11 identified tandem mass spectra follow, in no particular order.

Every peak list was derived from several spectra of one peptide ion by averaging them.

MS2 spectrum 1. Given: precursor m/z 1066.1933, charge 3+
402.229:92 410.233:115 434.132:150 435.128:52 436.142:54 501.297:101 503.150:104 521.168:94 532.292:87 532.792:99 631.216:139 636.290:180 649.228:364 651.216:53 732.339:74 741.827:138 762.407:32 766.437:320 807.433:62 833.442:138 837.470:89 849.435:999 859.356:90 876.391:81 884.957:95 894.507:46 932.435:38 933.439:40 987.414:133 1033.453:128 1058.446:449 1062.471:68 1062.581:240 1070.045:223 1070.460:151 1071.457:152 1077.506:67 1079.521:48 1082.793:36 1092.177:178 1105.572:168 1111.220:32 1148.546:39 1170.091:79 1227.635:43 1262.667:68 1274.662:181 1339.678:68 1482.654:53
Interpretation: [Acetyl]-MMESQPLQAPTATAPPPGSAEPAGAPPAVTPGK
Reliability: 0.90
Assigned peaks: 402.229 -> y4 | 410.233 -> y9-H2O^2 | 434.132 -> b3 | 435.128 -> b3 iso1 | 501.297 -> y5 | 503.150 -> b4-H2O | 521.168 -> b4 | 631.216 -> b5-H2O | 649.228 -> b5 | 766.437 -> y8 | 837.470 -> y9 | 849.435 -> y19^2 | 859.356 -> b7 | 884.957 -> y20^2 | 894.507 -> y10 | 987.414 -> b8 | 1058.446 -> b9 | 1062.581 -> y12 | 1070.045 -> y24^2 | 1105.572 -> y25^2 | 1262.667 -> y14 | 1274.662 -> y28^2 | 1482.654 -> b14-NH3

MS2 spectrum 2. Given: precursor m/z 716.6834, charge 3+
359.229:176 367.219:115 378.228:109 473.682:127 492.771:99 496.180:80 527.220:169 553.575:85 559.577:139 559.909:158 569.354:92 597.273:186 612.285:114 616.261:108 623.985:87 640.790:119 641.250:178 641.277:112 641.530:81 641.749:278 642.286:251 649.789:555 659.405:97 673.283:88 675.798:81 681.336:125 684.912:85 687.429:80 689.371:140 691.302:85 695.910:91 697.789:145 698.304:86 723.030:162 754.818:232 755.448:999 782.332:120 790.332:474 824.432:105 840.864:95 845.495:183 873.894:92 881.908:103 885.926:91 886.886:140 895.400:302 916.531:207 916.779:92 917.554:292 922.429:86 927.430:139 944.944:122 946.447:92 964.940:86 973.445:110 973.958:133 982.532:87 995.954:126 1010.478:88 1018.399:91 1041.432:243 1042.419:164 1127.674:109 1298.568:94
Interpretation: NDHEHSEPATYINAPLVGAL
Reliability: 0.90
Assigned peaks: 359.229 -> y4 | 473.682 -> b8^2 | 496.180 -> b4 | 569.354 -> y6 | 641.250 -> b11^2 | 641.749 -> b11^2 iso1 | 697.789 -> b12^2 | 754.818 -> b13^2 | 790.332 -> b14^2 | 886.886 -> b16-NH3^2 | 895.400 -> b16^2 | 944.944 -> b17^2 | 964.940 -> b18-NH3^2 | 973.445 -> b18^2 | 973.958 -> b18^2 iso1

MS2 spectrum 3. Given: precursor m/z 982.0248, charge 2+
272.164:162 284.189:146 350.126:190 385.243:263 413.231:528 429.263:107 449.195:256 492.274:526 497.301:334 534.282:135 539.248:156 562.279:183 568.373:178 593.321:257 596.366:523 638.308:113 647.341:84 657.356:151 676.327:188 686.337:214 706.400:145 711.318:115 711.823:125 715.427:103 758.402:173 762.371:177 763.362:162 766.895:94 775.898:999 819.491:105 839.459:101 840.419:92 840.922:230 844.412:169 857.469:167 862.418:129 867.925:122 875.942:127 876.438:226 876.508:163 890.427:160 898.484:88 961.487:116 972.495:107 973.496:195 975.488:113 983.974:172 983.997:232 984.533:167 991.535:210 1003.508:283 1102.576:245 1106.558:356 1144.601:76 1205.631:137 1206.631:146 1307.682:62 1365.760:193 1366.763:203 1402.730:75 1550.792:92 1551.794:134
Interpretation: LVAEPFTVDN[Deamidated]GLLTPTFK
Reliability: 0.99
Assigned peaks: 284.189 -> b3 | 385.243 -> a4 | 413.231 -> b4 | 492.274 -> y4 | 593.321 -> y5 | 657.356 -> b6 | 706.400 -> y6 | 758.402 -> b7 | 766.895 -> y14-H2O^2 | 775.898 -> y14^2 | 819.491 -> y7 | 839.459 -> b8-H2O | 840.419 -> y15^2 | 857.469 -> b8 | 875.942 -> y16^2 | 876.438 -> y16^2 iso1 | 876.508 -> y8 | 972.495 -> b9 | 973.496 -> precursor-NH3^2 | 991.535 -> y9 | 1106.558 -> y10 | 1205.631 -> y11 | 1206.631 -> y11 iso1 | 1550.792 -> y14 | 1551.794 -> b15-NH3

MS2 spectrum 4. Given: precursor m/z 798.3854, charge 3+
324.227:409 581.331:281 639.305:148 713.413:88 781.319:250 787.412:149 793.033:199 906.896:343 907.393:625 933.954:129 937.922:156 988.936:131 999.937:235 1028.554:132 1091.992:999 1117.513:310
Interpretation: PILAWPMHSDQPWDAELVC[Carbamidomethyl]K
Reliability: 0.90
Assigned peaks: 324.227 -> b3 | 581.331 -> b5 | 906.896 -> y15^2 | 907.393 -> y15^2 iso1 | 937.922 -> b16^2 | 999.937 -> y16^2 | 1091.992 -> y18^2 | 1117.513 -> y9

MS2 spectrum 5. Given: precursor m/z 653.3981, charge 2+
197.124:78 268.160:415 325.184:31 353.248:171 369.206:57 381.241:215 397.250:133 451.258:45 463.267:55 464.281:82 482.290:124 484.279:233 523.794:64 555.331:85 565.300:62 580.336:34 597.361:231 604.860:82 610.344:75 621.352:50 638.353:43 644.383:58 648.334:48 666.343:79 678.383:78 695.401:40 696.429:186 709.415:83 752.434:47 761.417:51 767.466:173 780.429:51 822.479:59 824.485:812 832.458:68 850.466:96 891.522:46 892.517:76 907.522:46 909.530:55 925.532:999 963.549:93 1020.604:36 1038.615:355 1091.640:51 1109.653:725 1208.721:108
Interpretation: PVALTGAVLSHIK
Reliability: 0.99
Assigned peaks: 197.124 -> b2 | 268.160 -> b3 | 353.248 -> a4 | 381.241 -> b4 | 397.250 -> y3 | 451.258 -> internal-LSHI | 463.267 -> y9^2 | 464.281 -> b5-H2O | 482.290 -> b5 | 484.279 -> y4 | 523.794 -> b11^2 | 555.331 -> y11^2 | 580.336 -> b12^2 | 597.361 -> y5 | 604.860 -> y12^2 | 610.344 -> b7 | 644.383 -> precursor-H2O^2 | 696.429 -> y6 | 709.415 -> b8 | 767.466 -> y7 | 824.485 -> y8 | 891.522 -> b10-H2O | 907.522 -> y9-H2O | 909.530 -> b10 | 925.532 -> y9 | 1020.604 -> y10-H2O | 1038.615 -> y10 | 1091.640 -> y11-H2O | 1109.653 -> y11 | 1208.721 -> y12

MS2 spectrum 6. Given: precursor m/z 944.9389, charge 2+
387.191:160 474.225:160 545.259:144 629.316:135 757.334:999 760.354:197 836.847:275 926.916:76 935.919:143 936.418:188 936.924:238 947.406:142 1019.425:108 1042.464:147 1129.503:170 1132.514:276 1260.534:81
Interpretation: LTTGQQMSGDIPDASPDR
Reliability: 0.90
Assigned peaks: 387.191 -> y3 | 474.225 -> y4 | 545.259 -> y5 | 629.316 -> b6 | 757.334 -> y7 | 760.354 -> b7 | 935.919 -> precursor-H2O^2 | 936.418 -> precursor-NH3^2 | 936.924 -> precursor-NH3^2 iso1 | 1019.425 -> b10 | 1042.464 -> y10 | 1129.503 -> y11 | 1132.514 -> b11 | 1260.534 -> y12

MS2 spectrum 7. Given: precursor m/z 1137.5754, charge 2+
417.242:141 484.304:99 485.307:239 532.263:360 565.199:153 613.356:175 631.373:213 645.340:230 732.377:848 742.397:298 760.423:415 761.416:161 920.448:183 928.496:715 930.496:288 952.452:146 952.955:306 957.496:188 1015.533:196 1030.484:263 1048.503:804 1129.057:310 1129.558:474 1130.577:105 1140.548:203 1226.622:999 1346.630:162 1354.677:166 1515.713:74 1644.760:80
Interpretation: LGTVLFEC[Carbamidomethyl]QPGGSPVSLDELR
Reliability: 0.99
Assigned peaks: 417.242 -> y3 | 484.304 -> b5 | 532.263 -> y4 | 565.199 -> internal-FEC[Carbamidomethyl]Q | 613.356 -> b6-H2O | 631.373 -> b6 | 645.340 -> y5 | 732.377 -> y6 | 742.397 -> b7-H2O | 760.423 -> b7 | 761.416 -> b7 iso1 | 920.448 -> b8 | 928.496 -> y8 | 952.452 -> y17^2 | 952.955 -> y17^2 iso1 | 1015.533 -> y9 | 1030.484 -> b9-H2O | 1048.503 -> b9 | 1129.057 -> precursor-NH3^2 | 1129.558 -> y11 | 1130.577 -> y11 iso1 | 1226.622 -> y12 | 1346.630 -> b13 | 1354.677 -> y13

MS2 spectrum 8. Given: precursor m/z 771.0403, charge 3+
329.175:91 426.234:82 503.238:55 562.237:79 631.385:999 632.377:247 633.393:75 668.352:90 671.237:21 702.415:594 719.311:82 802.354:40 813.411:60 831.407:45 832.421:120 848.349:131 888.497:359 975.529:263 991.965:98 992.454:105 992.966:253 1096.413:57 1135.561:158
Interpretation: NTIPLEYSEEC[Carbamidomethyl]SWAPIFVR
Reliability: 0.99
Assigned peaks: 329.175 -> b3 | 426.234 -> b4 | 503.238 -> internal-PLEY | 631.385 -> y5 | 632.377 -> y5 iso1 | 668.352 -> b6 | 702.415 -> y6 | 719.311 -> internal-PLEYSE | 813.411 -> b7-H2O | 831.407 -> b7 | 888.497 -> y7 | 975.529 -> y8 | 991.965 -> y16^2 | 992.454 -> y16^2 iso1 | 1135.561 -> y9

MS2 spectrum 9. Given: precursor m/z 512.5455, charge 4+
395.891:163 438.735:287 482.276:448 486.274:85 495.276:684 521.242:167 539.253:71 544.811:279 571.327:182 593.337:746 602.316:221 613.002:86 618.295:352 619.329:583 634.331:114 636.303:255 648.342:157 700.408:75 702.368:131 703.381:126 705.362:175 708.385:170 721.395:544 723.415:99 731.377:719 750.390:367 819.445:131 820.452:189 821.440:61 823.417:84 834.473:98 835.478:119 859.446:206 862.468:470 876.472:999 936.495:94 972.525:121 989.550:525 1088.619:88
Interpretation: LPPGPWTLPVIGSIHHVAR
Reliability: 0.99
Assigned peaks: 395.891 -> y11^3 | 438.735 -> y8^2 | 482.276 -> y4 | 486.274 -> y9-H2O^2 | 495.276 -> y9^2 | 539.253 -> internal-PGPWT | 544.811 -> y10^2 | 593.337 -> y11^2 | 613.002 -> y17^3 | 619.329 -> y5 | 636.303 -> internal-PPGPWT | 648.342 -> b6 | 700.408 -> y13^2 | 731.377 -> b7-H2O | 819.445 -> y7 | 834.473 -> a8 | 859.446 -> y8-NH3 | 862.468 -> b8 | 876.472 -> y8 | 972.525 -> y9-NH3 | 989.550 -> y9 | 1088.619 -> y10

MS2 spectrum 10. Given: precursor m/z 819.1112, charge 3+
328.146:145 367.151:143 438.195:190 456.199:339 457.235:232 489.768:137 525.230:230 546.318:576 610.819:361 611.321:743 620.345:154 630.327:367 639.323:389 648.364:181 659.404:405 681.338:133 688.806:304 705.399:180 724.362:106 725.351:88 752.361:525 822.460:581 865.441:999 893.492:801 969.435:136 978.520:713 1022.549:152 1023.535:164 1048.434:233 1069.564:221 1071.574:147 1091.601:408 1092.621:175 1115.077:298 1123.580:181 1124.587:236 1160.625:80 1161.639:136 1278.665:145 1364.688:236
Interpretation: NLSAASHAILLSGPTEAYLQSLAK
Reliability: 0.99
Assigned peaks: 328.146 -> internal-PTE | 457.235 -> b5 | 489.768 -> b10^2 | 546.318 -> y5 | 610.819 -> y11^2 | 630.327 -> y12-H2O^2 | 639.323 -> y12^2 | 659.404 -> y6 | 681.338 -> b7 | 724.362 -> a8 | 752.361 -> b8 | 822.460 -> y7 | 865.441 -> b9 | 893.492 -> y8 | 978.520 -> b10 | 1022.549 -> y9 | 1023.535 -> y9 iso1 | 1091.601 -> b11 | 1092.621 -> b11 iso1 | 1123.580 -> y10 | 1124.587 -> y10 iso1 | 1160.625 -> b12-H2O | 1161.639 -> b12-NH3 | 1364.688 -> y13

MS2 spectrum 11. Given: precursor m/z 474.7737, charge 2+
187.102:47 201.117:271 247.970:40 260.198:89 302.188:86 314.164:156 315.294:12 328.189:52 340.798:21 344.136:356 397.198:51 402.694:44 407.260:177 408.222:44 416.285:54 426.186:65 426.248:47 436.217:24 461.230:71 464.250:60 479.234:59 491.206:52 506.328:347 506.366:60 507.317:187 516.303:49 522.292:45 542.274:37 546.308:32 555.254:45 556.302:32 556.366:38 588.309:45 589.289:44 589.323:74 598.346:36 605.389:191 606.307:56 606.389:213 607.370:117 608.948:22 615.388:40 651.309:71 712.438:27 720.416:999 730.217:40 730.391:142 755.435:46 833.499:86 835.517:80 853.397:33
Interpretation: N[Deamidated]LDVVFLK
Reliability: 0.99
Assigned peaks: 201.117 -> a2 | 260.198 -> y2 | 314.164 -> internal-DVV | 344.136 -> b3 | 407.260 -> y3 | 426.186 -> b4-NH3 | 461.230 -> internal-DVVF | 506.328 -> y4 | 542.274 -> b5 | 605.389 -> y5 | 720.416 -> y6 | 833.499 -> y7

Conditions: The sample is from Zea mays. For these spectra the fragmentation method was CID.